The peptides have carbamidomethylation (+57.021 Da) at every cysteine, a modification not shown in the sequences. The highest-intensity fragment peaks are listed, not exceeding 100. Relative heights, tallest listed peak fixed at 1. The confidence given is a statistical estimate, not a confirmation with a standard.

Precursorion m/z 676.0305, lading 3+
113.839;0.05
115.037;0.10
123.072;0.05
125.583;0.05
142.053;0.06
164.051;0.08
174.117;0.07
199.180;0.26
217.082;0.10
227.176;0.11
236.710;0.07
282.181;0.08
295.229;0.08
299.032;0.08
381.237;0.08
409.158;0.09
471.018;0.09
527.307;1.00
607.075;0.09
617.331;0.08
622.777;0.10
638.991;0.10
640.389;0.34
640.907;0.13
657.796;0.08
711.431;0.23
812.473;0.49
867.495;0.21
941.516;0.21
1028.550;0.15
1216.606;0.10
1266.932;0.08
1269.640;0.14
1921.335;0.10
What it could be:
* IIGLDQVAGMSETALPGAFK[+8.0142], probability 0.90
Mods: a heavy SILAC label on K20 | Protein match: Myosin-9 (MYH9, P35579) | Observed mass: 2025.070 Da | Order not shown by the fragments: G3-A8, P16-K20
Annotated peaks:
  527.307 y5
  640.389 y6
  711.431 y7
  812.473 y8
  941.516 y9
  1028.550 y10
  1216.606 y12
  227.176 b2
  867.495 b9
  1269.640 y13-H2O
  199.180 a2
  217.082 int SE
  282.181 int ALP

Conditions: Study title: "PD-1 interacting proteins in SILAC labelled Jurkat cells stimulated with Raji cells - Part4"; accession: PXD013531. The material is from Homo sapiens. Sample conditions: strain: Jurkat T cells with heavy-labelled Raji B cells; material: PD-1-OST affinity-purified complexes from cell lysate; extract: Strep-Tactin affinity purification. For digestion, trypsin was used. Which instrument? Orbitrap Fusion Lumos. These are deconvoluted peaks, so an ion of higher charge, the precursor included, can appear at its 1+ m/z.